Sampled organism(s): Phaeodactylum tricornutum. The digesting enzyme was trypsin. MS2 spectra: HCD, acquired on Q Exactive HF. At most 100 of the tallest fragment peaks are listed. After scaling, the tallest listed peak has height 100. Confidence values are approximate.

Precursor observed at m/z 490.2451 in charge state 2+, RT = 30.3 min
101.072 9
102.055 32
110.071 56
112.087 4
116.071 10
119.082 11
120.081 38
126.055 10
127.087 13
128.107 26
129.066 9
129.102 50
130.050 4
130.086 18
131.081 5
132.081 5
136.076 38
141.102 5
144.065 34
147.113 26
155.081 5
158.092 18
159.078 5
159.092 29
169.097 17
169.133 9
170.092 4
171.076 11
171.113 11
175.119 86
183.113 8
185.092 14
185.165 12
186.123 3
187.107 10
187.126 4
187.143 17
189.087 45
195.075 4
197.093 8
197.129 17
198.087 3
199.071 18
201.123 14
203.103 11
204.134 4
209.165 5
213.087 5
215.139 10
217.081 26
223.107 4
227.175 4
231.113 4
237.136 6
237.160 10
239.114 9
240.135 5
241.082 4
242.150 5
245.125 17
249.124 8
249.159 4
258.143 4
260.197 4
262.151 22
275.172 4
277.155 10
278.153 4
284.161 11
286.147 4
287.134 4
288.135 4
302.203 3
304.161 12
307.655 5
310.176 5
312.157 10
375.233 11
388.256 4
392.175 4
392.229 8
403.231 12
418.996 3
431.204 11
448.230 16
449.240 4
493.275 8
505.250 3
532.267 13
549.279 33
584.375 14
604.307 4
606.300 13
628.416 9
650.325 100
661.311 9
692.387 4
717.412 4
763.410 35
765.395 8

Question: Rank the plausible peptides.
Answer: {"DTITTWSR": "99%"}

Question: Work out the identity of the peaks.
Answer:
mz,ion
112.087,immonium R-NH3
158.092,y1-NH3
159.092,immonium W
175.119,y1
189.087,a2
199.071,b2-H2O
217.081,b2
245.125,y2-NH3
262.151,y2
312.157,b3-H2O
431.204,y3-NH3
448.230,y3
549.279,y4
650.325,y5
763.410,y6

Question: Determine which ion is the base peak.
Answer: m/z 650.325 is identified as y5, representing the last 5 residues (TTWSR), charge 1+.

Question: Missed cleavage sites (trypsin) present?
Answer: None present.